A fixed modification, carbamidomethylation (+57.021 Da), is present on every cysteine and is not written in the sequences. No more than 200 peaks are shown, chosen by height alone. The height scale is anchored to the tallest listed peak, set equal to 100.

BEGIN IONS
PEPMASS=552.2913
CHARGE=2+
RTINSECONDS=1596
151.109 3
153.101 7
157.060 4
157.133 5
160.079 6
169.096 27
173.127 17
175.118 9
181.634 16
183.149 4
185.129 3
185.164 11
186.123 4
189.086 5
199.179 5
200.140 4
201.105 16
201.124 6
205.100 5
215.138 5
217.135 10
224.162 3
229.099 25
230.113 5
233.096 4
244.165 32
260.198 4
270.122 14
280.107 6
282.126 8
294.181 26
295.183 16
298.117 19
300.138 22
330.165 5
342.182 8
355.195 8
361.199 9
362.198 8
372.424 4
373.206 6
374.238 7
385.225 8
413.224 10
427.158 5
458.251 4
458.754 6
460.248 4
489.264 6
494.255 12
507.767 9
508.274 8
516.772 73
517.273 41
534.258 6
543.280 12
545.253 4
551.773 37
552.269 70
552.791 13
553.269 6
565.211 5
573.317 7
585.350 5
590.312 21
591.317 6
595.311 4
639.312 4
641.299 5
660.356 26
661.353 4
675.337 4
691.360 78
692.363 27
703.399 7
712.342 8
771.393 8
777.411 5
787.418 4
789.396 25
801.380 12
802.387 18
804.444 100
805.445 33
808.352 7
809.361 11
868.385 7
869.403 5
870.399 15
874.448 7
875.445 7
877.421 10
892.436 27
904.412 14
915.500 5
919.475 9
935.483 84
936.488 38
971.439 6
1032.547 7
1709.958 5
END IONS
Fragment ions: y2 (260.198), y3 (374.238), y4 (489.264), y5 (590.312), y6 (691.360), y7 (804.444), y8 (935.483), y9 (1032.547), y9 2+ (516.772), b2 (169.096), b3 (300.138), b4 (413.224), y7-NH3 (787.418), y9-H2O 2+ (507.767), b3-H2O (282.126), b7-H2O (712.342), a4 (385.225), prec-H2O 2+ (543.280), int. PM-CO (201.105), int. LT (215.138), int. PM (229.099), int. PML (342.182), y9 2+ iso1 (517.273), y5 iso1 (591.317), y6 iso1 (692.363), y7 iso1 (805.445), y8 iso1 (936.488)
Top candidate: APMLTTDNLK
P(correct): 0.99
Mods: none
Molecular formula: C47H82N12O16S
Theoretical neutral mass: 1102.5692 Da
Share of listed intensity explained: 48%
Bond coverage: 8 of 9
Order not fixed by the main ion series: L9-K10

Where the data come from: Species: Saccharomyces cerevisiae. Protein digestion was performed with trypsin. Data were collected with HCD fragmentation on Orbitrap Eclipse.